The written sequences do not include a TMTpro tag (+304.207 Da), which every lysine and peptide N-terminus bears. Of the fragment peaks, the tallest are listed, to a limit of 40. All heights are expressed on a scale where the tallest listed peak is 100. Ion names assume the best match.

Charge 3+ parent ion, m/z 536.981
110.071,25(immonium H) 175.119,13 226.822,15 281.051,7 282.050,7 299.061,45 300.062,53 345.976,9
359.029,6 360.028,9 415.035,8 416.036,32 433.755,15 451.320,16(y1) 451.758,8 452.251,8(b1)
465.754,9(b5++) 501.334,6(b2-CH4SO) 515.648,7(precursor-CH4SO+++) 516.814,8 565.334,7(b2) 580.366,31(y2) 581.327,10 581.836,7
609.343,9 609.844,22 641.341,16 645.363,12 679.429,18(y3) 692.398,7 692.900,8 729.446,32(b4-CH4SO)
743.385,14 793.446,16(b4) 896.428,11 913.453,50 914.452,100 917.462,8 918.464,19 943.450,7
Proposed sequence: M(+15.99)LIDHVEK (very strong, 99%)
Monoisotopic mass: 1607.9202 Da
Cleavages seen: 6 of 7
Order not fixed by the main ion series: I3-D4

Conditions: The protease used was trypsin. The mass spectrometer was Orbitrap Fusion Lumos.